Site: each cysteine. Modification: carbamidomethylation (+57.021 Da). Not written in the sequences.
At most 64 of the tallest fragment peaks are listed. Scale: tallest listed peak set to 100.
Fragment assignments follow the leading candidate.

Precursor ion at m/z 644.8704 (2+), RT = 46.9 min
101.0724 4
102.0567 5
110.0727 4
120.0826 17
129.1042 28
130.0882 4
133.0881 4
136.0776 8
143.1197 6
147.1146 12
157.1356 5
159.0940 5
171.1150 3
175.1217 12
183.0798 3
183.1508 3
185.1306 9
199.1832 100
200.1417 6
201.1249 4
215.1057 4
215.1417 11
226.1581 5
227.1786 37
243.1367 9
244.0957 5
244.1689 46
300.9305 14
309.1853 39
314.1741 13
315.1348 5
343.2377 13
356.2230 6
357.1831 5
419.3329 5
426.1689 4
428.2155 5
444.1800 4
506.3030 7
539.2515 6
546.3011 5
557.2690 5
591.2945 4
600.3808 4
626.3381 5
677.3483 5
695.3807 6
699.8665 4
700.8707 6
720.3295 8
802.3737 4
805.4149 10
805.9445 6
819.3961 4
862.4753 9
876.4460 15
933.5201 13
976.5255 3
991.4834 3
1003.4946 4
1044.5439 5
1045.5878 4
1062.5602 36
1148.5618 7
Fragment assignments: [(147.1146, "y1 +K"), (244.1689, "y2 +P"), (343.2377, "y3 +V"), (506.3030, "y4 +Y"), (862.4753, "y7 +NEI"), (933.5201, "y8 +A"), (1062.5602, "y9 +E"), (227.1786, "b2 +LI"), (356.2230, "b3 +E"), (129.1042, "y1-18"), (130.0882, "y1-17"), (226.1581, "y2-18"), (1044.5439, "y9-18"), (199.1832, "a2"), (215.1417, "internal-IE-28"), (243.1367, "internal-IE"), (244.0957, "internal-NE"), (314.1741, "internal-IEA"), (315.1348, "internal-EAN"), (357.1831, "internal-NEI"), (444.1800, "internal-EANE"), (102.0567, "immonium E"), (136.0776, "immonium Y")]
Proposed sequence: LIEANEIYVPK
Certainty: 0.98
Modifications: none; Monoisotopic mass: 1287.7075 Da; Precursor error: +14.6 ppm; Bonds covered: 7 of 10; Order not shown by the fragments: N5-I7

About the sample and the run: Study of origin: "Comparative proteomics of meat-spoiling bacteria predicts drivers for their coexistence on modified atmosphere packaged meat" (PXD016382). Recorded for this sample: material: bacterial cells; medium: meat simulation medium; time: exponential growth phase. The protein sample was treated with trypsin for digestion. How were the spectra acquired? On Q Exactive HF-X, using HCD.